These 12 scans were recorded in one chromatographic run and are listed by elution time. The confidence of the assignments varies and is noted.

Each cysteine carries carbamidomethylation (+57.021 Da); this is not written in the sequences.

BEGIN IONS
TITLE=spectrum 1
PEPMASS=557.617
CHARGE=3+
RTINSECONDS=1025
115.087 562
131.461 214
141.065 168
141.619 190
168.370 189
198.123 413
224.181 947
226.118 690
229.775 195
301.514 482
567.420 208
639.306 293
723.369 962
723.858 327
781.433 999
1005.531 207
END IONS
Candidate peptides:
1. PQPAANSSHPHSATLR (60%)
Observed mass: 1669.829 Da
Fragment ions: a2 at 198.123, b2 at 226.118, y14²⁺ at 723.369, y7 at 781.433, y9 at 1005.531

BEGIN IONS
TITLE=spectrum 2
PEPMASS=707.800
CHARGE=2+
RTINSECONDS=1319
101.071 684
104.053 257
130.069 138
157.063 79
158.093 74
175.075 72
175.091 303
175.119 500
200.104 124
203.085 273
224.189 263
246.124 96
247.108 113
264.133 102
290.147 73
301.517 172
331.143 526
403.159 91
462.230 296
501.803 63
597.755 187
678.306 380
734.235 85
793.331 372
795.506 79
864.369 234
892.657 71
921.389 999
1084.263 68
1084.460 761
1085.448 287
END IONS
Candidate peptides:
1. MAQYGADTDTADR (99%)
Modified residues: none
Calculated mass: 1413.5831 Da
Share of listed intensity explained: 77%
Observed mass: 1413.585 Da
Fragment ions: Imm-Q at 101.071, Imm-M at 104.053, y1-NH3 at 158.093, a2 at 175.091, y1 at 175.119, internal-AQ at 200.104, b2 at 203.085, y2 at 290.147, b3 at 331.143, y4 at 462.230, y11-H2O²⁺ at 597.755, y6 at 678.306, y7 at 793.331, y8 at 864.369, y9 at 921.389, y10 at 1084.460

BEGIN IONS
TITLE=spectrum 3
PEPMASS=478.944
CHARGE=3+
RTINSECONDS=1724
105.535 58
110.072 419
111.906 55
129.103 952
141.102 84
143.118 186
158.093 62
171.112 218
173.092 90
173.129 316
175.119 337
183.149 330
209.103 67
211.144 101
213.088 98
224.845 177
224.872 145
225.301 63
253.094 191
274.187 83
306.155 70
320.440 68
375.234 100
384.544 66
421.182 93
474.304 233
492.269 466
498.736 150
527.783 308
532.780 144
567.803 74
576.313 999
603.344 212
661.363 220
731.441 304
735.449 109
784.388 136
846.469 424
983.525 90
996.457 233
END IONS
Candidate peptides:
1. LGLPAHDKEVTVR (99%)
Modified residues: none
Calculated mass: 1433.7991 Da
Share of listed intensity explained: 66%
Observed mass: 1433.810 Da
Fragment ions: Imm-H at 110.072, a2 at 143.118, y1-NH3 at 158.093, b2 at 171.112, y1 at 175.119, internal-LP-CO at 183.149, internal-AH at 209.103, internal-LP at 211.144, internal-HD at 253.094, y2 at 274.187, internal-PAH at 306.155, y3 at 375.234, y10³⁺ at 384.544, internal-PAHD at 421.182, y4 at 474.304, y8²⁺ at 492.269, y9²⁺ at 527.783, y10-NH3²⁺ at 567.803, y10²⁺ at 576.313, y5 at 603.344, y12²⁺ at 661.363, y6 at 731.441, y7 at 846.469, y8 at 983.525

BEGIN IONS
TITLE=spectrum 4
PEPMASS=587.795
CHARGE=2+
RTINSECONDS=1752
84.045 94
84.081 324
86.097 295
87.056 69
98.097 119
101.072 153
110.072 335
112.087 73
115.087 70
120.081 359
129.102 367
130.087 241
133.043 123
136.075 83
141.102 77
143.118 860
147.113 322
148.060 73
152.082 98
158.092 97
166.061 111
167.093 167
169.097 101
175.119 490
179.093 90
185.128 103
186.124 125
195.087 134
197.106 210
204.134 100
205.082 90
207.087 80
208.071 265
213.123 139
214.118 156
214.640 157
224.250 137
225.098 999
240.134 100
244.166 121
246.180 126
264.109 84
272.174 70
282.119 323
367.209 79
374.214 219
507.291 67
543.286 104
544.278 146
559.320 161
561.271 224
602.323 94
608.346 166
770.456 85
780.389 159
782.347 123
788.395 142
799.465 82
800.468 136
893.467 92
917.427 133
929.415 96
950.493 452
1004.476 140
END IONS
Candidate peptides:
1. SHGLGDTGGFVK (99%)
Modified residues: none
Calculated mass: 1173.5778 Da
Share of listed intensity explained: 49%
Observed mass: 1173.575 Da
Fragment ions: Imm-K-NH3 at 84.081, Imm-L/I at 86.097, Imm-H at 110.072, Imm-F at 120.081, y1-H2O at 129.102, y1-NH3 at 130.087, y1 at 147.113, internal-HG-CO at 167.093, internal-HG at 195.087, a2 at 197.106, b2-H2O at 207.087, b2 at 225.098, y2 at 246.180, b3-H2O at 264.109, b3 at 282.119, y5 at 507.291, y11²⁺ at 544.278, y6 at 608.346, y8 at 780.389, b9 at 782.347, y9 at 893.467, b10 at 929.415, y10 at 950.493

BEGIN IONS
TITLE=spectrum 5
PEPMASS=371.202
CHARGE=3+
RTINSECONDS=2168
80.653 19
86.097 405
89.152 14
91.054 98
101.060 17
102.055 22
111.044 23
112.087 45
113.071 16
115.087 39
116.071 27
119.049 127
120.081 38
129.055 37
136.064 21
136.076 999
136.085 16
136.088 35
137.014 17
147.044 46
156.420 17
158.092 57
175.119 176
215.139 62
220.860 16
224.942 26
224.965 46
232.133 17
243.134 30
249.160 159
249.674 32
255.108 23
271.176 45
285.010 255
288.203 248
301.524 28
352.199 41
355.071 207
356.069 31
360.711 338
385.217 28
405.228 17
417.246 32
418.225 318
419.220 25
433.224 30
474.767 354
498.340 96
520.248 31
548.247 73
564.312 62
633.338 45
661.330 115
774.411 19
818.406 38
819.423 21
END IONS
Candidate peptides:
1. YIDRFELR (99%)
Modified residues: none
Calculated mass: 1110.5822 Da
Share of listed intensity explained: 68%
Observed mass: 1110.584 Da
Fragment ions: Imm-L/I at 86.097, Imm-E at 102.055, Imm-R-NH3 at 112.087, Imm-F at 120.081, Imm-Y at 136.076, y1-NH3 at 158.092, y1 at 175.119, internal-EL-CO at 215.139, internal-EL at 243.134, a2 at 249.160, y2-NH3 at 271.176, y2 at 288.203, y5-NH3²⁺ at 352.199, y5²⁺ at 360.711, internal-IDR at 385.217, y3 at 417.246, y6²⁺ at 418.225, y7²⁺ at 474.767, internal-DRFE at 548.247, y4 at 564.312

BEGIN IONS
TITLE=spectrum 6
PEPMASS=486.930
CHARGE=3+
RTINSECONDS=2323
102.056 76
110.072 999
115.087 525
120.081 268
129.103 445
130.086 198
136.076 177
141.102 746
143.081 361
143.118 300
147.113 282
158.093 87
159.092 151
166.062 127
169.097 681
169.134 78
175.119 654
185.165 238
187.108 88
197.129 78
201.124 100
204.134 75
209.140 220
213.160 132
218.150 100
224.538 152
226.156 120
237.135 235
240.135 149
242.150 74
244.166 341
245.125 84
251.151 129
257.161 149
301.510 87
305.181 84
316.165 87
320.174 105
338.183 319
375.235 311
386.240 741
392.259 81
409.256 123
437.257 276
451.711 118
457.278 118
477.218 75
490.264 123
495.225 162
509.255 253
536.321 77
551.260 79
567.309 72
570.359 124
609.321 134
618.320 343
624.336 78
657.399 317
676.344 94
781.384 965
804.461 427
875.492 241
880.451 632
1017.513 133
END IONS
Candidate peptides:
1. AAVSLHVYGADISR (99%)
Modified residues: none
Calculated mass: 1457.7627 Da
Share of listed intensity explained: 41%
Observed mass: 1457.768 Da
Fragment ions: Imm-H at 110.072, a2 at 115.087, Imm-Y at 136.076, b2 at 143.081, y1-NH3 at 158.093, y1 at 175.119, b3 at 242.150, y2-NH3 at 245.125, internal-SLH-H2O at 320.174, internal-SLH at 338.183, y3 at 375.235, y4 at 490.264, y9²⁺ at 509.255, y11²⁺ at 609.321, y6 at 618.320, y7 at 781.384, y8 at 880.451, y9 at 1017.513

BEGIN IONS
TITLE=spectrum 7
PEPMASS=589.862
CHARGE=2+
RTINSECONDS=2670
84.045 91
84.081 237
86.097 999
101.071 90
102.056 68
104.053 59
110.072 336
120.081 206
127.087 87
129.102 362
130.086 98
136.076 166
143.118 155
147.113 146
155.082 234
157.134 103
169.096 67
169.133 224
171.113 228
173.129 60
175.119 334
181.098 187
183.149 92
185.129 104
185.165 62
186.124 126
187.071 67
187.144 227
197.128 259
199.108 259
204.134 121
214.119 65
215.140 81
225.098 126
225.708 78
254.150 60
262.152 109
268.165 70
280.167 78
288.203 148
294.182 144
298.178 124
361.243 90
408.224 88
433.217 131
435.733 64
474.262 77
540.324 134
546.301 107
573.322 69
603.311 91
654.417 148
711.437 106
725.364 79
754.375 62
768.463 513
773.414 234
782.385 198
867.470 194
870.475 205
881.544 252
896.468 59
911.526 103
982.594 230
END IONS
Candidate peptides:
1. VPTLGGPPVTLK (99%)
Modified residues: none
Calculated mass: 1177.7071 Da
Share of listed intensity explained: 41%
Observed mass: 1177.709 Da
Fragment ions: Imm-K-NH3 at 84.081, Imm-L/I at 86.097, y1-H2O at 129.102, y1-NH3 at 130.086, y1 at 147.113, a2 at 169.133, b2 at 197.128, b3-H2O at 280.167, internal-PPV at 294.182, b3 at 298.178, y3 at 361.243, y11²⁺ at 540.324, y6 at 654.417, y7 at 711.437, y8 at 768.463, y9 at 881.544, y10 at 982.594

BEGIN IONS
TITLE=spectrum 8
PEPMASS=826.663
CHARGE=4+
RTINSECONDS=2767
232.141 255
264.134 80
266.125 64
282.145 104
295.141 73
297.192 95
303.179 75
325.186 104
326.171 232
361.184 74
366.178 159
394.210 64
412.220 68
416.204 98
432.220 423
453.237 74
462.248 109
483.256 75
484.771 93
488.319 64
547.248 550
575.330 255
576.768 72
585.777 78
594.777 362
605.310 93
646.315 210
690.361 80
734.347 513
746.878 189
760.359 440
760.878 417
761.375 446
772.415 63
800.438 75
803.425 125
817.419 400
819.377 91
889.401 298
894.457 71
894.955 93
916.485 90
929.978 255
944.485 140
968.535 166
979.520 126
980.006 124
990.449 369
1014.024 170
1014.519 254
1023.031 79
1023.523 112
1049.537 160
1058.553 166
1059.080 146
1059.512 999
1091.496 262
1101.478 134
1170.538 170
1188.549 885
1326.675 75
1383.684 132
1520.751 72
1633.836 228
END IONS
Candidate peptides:
1. YRGEVEPLDPVAGHIPGAVSAPTTENVDAEGR (99%)
Modified residues: none
Calculated mass: 3302.6167 Da
Share of listed intensity explained: 82%
Observed mass: 3302.623 Da
Fragment ions: y2 at 232.141, internal-AGH at 266.125, internal-PVAG at 325.186, internal-VEP at 326.171, y3 at 361.184, internal-PGAVS at 412.220, b7²⁺ at 416.204, y4 at 432.220, internal-PVAGH at 462.248, internal-PGAVSA at 483.256, y5 at 547.248, internal-PVAGHI at 575.330, y11-H2O²⁺ at 585.777, y11²⁺ at 594.777, b5 at 605.310, y6 at 646.315, b6 at 734.347, y7 at 760.359, b14²⁺ at 760.878, b14²⁺+i at 761.375, b15²⁺ at 817.419, y8 at 889.401, b17²⁺ at 894.457, b17²⁺+i at 894.955, a8 at 916.485, b18²⁺ at 929.978, b8 at 944.485, b19²⁺ at 979.520, y9 at 990.449, b20-H2O²⁺ at 1014.024, b20-NH3²⁺ at 1014.519, b20²⁺ at 1023.031, b21-H2O²⁺ at 1049.537, b21²⁺ at 1058.553, b9 at 1059.512, y10 at 1091.496, y11-H2O at 1170.538, y11 at 1188.549, b12 at 1326.675, b13 at 1383.684, b14 at 1520.751, b15 at 1633.836

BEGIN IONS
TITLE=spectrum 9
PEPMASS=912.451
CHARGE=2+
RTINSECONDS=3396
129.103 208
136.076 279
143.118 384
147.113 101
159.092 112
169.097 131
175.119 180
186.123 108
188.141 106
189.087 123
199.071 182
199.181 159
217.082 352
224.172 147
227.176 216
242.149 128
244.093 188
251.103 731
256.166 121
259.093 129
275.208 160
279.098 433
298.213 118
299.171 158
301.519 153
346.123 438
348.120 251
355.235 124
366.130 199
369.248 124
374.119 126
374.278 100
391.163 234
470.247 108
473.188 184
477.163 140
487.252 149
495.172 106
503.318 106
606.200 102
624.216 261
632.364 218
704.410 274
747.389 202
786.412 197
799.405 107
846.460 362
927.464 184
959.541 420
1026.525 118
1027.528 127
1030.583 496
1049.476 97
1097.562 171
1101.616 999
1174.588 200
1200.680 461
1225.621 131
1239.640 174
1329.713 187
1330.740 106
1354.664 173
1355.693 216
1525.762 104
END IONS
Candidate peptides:
1. DYSEEVAALVDEEVKK (99%)
Modified residues: none
Calculated mass: 1822.8836 Da
Share of listed intensity explained: 61%
Observed mass: 1822.887 Da
Fragment ions: y1-H2O at 129.103, Imm-Y at 136.076, y1 at 147.113, internal-SE-CO at 189.087, internal-SE-H2O at 199.071, internal-SE at 217.082, internal-VAA at 242.149, a2 at 251.103, internal-AAL at 256.166, internal-EE at 259.093, y2 at 275.208, b2 at 279.098, internal-SEE at 346.123, b3-H2O at 348.120, internal-VAAL at 355.235, b3 at 366.130, internal-DEE at 374.119, y3 at 374.278, internal-VDEE at 473.188, b4-H2O at 477.163, b4 at 495.172, y4 at 503.318, b5-H2O at 606.200, b5 at 624.216, y5 at 632.364, y6 at 747.389, y7 at 846.460, y8 at 959.541, y9 at 1030.583, y10 at 1101.616, y11 at 1200.680

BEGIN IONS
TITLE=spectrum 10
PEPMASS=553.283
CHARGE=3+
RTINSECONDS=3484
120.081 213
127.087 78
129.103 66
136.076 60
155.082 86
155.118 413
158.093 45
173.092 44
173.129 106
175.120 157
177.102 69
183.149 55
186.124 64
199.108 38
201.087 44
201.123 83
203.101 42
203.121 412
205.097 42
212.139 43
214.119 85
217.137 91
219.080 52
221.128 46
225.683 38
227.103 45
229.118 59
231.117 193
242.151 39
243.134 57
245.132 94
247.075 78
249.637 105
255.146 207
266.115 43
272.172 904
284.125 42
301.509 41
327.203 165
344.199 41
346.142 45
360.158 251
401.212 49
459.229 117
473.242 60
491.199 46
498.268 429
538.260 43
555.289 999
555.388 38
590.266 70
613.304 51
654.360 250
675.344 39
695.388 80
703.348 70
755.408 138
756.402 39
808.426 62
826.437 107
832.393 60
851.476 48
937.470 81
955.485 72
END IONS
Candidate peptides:
1. VMLDMLEATVGPEPR (99%)
Modified residues: none
Calculated mass: 1656.8215 Da
Share of listed intensity explained: 77%
Observed mass: 1656.827 Da
Fragment ions: internal-GP-CO at 127.087, internal-GP at 155.082, y1-NH3 at 158.093, internal-AT at 173.092, internal-TV-CO at 173.129, y1 at 175.120, internal-PE-CO at 199.108, internal-EA at 201.087, internal-TV at 201.123, a2 at 203.121, internal-ML-CO at 217.137, internal-DM-CO at 219.080, internal-PE at 227.103, internal-LD at 229.118, b2 at 231.117, internal-LE at 243.134, internal-ML at 245.132, internal-DM at 247.075, y4²⁺ at 249.637, y2-NH3 at 255.146, internal-GPE-H2O at 266.115, y2 at 272.172, internal-GPE at 284.125, b3 at 344.199, internal-MLD at 360.158, y3 at 401.212, b4 at 459.229, internal-LDML at 473.242, internal-MLDM at 491.199, y4 at 498.268, y5-NH3 at 538.260, y5 at 555.289, b5 at 590.266, y6 at 654.360, b6 at 703.348, y7 at 755.408, y8-H2O at 808.426, y8 at 826.437, b7 at 832.393, y9-H2O at 937.470, y9 at 955.485

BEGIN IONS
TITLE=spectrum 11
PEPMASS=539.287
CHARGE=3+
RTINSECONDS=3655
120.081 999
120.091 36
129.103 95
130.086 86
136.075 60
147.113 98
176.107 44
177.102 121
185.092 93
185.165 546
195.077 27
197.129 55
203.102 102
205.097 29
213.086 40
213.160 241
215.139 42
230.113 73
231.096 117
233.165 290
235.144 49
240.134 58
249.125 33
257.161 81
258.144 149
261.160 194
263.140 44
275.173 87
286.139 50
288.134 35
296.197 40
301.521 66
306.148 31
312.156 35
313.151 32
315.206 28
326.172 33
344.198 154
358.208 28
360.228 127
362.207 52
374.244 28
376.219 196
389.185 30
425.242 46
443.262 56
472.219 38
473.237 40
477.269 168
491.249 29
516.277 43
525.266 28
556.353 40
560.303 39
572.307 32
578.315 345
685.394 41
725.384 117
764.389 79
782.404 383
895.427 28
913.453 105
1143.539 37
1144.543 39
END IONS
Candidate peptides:
1. VIFLTEMGFTTTQK (99%)
Modified residues: none
Calculated mass: 1614.8327 Da
Share of listed intensity explained: 86%
Observed mass: 1614.839 Da
Fragment ions: Imm-F at 120.081, y1-H2O at 129.103, y1-NH3 at 130.086, y1 at 147.113, internal-GF-CO at 177.102, internal-TT-H2O at 185.092, a2 at 185.165, internal-LT-H2O at 197.129, internal-TT at 203.102, internal-GF at 205.097, internal-TE-H2O at 213.086, b2 at 213.160, internal-LT at 215.139, internal-TQ at 230.113, internal-TE at 231.096, internal-IF-CO at 233.165, internal-FT at 249.125, y2-H2O at 257.161, y2-NH3 at 258.144, internal-IF at 261.160, y2 at 275.173, internal-GFT-H2O at 288.134, internal-GFT at 306.148, internal-FLT-H2O at 344.198, y3-H2O at 358.208, b3 at 360.228, internal-FLT at 362.207, internal-IFL at 374.244, y3 at 376.219, y4 at 477.269, internal-FLTE at 491.249, b5-H2O at 556.353, y5-H2O at 560.303, y5 at 578.315, b6-H2O at 685.394, y6 at 725.384, y7-H2O at 764.389, y7 at 782.404, y8-H2O at 895.427, y8 at 913.453, y10 at 1143.539, y10+i at 1144.543

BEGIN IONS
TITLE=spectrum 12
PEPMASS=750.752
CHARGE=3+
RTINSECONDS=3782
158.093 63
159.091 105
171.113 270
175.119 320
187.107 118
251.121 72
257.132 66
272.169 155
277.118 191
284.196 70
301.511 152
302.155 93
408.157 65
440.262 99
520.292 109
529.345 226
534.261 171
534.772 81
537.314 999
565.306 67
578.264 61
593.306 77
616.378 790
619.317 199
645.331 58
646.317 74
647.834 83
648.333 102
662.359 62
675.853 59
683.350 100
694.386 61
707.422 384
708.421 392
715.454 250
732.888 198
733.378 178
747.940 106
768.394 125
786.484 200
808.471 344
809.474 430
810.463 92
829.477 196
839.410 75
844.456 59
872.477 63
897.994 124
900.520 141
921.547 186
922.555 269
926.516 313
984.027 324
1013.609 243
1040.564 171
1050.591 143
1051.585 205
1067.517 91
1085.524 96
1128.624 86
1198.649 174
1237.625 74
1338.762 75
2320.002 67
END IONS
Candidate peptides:
1. GLLDGHYRPLDLNAVSGILAR (99%)
Modified residues: none
Calculated mass: 2249.2280 Da
Share of listed intensity explained: 44%
Observed mass: 2249.234 Da
Fragment ions: y1-NH3 at 158.093, b2 at 171.113, y1 at 175.119, internal-VS at 187.107, b3 at 284.196, y5 at 529.345, a6 at 565.306, b6 at 593.306, y6 at 616.378, b11²⁺ at 619.317, b12²⁺ at 675.853, y7 at 715.454, b13²⁺ at 732.888, y14²⁺ at 747.940, b14²⁺ at 768.394, y8 at 786.484, y15²⁺ at 829.477, y16²⁺ at 897.994, y9 at 900.520, y17²⁺ at 926.516, y18²⁺ at 984.027, y10 at 1013.609, y19²⁺ at 1040.564, y11 at 1128.624, b11 at 1237.625, y13 at 1338.762
Probably co-isolated: LGMFELTGLPPAPR, charge 2, m/z 749.91; its peaks: y2 at 272.169, b3 at 302.155, y4 at 440.262, y5 at 537.314, b5 at 578.264, y7 at 707.422, y8 at 808.471, y9 at 921.547, y10 at 1050.591

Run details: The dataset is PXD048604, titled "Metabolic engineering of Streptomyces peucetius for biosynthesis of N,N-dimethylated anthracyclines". The sample derives from Streptomyces peucetius subsp. caesius. Enzymatic digestion was performed using trypsin. Mass spectrometer Q Exactive HF, fragmentation HCD.